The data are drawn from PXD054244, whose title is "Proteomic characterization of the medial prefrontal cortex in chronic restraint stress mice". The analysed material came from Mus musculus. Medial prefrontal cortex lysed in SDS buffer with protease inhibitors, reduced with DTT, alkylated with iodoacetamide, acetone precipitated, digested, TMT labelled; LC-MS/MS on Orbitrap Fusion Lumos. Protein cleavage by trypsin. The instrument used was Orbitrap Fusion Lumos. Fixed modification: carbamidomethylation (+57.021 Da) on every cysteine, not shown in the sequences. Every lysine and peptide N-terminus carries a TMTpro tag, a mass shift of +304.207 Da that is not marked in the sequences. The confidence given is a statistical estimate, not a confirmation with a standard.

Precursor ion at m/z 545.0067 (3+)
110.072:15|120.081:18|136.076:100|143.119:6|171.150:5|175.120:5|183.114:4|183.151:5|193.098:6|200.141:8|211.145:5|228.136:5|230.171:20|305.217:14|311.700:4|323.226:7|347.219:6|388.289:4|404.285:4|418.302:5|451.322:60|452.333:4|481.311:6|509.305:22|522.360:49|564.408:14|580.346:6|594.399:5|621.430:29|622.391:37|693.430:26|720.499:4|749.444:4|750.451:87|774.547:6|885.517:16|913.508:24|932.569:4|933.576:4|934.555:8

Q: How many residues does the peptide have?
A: Residue count: 10.

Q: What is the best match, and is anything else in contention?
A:
#1 GFLAGYVVAK	99%

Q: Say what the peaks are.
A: 120.081 [F immonium], 136.076 [Y immonium], 305.217 [intact tag], 451.322 [y1], 481.311 [a2], 509.305 [b2], 522.360 [y2], 594.399 [a3], 621.430 [y3], 622.391 [b3], 693.430 [b4], 720.499 [y4], 750.451 [b5], 885.517 [a6], 913.508 [b6]

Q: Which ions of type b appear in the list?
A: b2, b3, b4, b5 and b6.

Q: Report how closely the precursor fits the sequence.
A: Calculated m/z 545.0038 implies an error of +5.3 ppm.

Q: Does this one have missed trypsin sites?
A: There are none.